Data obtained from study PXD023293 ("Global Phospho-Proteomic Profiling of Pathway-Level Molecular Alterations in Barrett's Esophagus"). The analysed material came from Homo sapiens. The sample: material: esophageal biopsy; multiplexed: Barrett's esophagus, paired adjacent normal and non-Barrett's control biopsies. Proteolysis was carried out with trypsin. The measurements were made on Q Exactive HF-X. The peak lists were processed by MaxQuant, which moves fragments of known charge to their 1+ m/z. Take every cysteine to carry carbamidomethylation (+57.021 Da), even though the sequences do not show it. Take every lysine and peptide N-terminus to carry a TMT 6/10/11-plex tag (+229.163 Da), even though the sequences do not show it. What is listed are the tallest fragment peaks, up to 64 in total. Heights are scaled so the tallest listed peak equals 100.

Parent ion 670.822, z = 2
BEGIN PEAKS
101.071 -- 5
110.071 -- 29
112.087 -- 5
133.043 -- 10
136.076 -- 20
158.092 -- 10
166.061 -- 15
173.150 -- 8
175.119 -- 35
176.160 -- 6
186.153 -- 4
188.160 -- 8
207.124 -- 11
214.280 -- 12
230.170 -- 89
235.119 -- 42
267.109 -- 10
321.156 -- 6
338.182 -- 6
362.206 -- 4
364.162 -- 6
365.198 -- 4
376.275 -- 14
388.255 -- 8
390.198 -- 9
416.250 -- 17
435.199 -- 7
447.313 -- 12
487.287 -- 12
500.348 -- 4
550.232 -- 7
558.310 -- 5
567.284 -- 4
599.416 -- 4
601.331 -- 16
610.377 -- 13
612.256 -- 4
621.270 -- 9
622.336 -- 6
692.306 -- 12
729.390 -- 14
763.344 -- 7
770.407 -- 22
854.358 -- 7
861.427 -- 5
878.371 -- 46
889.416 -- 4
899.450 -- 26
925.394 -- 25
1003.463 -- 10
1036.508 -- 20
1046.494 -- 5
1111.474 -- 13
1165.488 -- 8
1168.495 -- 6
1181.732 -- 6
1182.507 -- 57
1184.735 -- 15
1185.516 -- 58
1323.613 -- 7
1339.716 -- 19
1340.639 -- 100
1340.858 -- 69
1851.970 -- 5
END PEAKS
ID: WANQCNYR (near certain)
Modified residues: only the fixed ones
Formula: C55[13C]4H86N17[15N]O16S
Theoretical neutral mass: 1339.6294 Da
Share of listed intensity explained: 39%
Bonds covered: 7 of 7
From protein: Cysteine-rich secretory protein 3 (CRISP3, P54108)
Position in protein: 76-83
Precursor neutral mass: 1339.629 Da
Order taken from the database: none
Identified fragments: {"101.071": "Imm-Q", "112.087": "Imm-R-NH3", "133.043": "Imm-C(cam)", "136.076": "Imm-Y", "158.092": "y1-NH3", "175.119": "y1", "230.170": "tag ion", "321.156": "y2-NH3", "338.182": "y2", "388.255": "a1", "416.250": "b1", "435.199": "y3-NH3", "487.287": "b2", "601.331": "b3", "612.256": "y4", "729.390": "b4", "854.358": "y6", "861.427": "a5", "889.416": "b5", "925.394": "y7", "1003.463": "b6", "1340.639": "p"}